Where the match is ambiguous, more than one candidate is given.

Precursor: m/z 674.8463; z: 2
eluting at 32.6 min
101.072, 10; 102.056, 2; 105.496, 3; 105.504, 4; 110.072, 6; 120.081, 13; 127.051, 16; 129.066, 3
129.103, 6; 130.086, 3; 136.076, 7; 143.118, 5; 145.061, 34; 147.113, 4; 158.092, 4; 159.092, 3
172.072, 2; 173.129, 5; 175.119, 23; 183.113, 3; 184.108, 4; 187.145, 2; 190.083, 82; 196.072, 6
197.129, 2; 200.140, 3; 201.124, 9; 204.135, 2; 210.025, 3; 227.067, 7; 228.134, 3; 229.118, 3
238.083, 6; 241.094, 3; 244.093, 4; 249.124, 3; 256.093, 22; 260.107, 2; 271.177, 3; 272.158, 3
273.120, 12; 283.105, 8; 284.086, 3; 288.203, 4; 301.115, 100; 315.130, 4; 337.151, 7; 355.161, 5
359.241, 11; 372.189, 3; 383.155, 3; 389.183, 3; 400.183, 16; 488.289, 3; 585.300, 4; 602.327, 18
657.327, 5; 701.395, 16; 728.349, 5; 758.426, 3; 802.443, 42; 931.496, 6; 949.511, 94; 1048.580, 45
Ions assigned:
y1 +R 175.119
y2 +L 288.203
y3 +A 359.241
y4 +E 488.289
y5 +N 602.327
y6 +V 701.395
y7 +T 802.443
y8 +F 949.511
y9 +V 1048.580
b2 +(cam)-DQ 301.115
b3 +V 400.183
y1-NH3 158.092
y2-NH3 271.177
y5-NH3 585.300
y8-H2O 931.496
b2-H2O 283.105
b2-NH3 284.086
b3-NH3 383.155
a1 145.061
a2 273.120
a3 372.189
TV-CO internal 173.129
TV-H2O internal 183.113
QV-CO internal 200.140
TV internal 201.124
QV internal 228.134
NE internal 244.093
FT internal 249.124
NEA internal 315.130
imm. Q 101.072
imm. E 102.056
imm. F 120.081
Leading candidate: (cam)-DQVFTVNEALR
Estimated confidence: uncertain
Other contenders: D(cam)QVFTVNEALR (outside chance)

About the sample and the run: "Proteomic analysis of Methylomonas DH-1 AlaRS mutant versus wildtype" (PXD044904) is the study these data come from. Organism of origin: Methylomonas sp. Sample conditions: strain: DH-1; material: cells; medium: nitrate mineral salts medium with 20% methane. Digestion of the proteins employed trypsin. Tandem mass spectra were obtained on Q Exactive Plus by means of HCD fragmentation.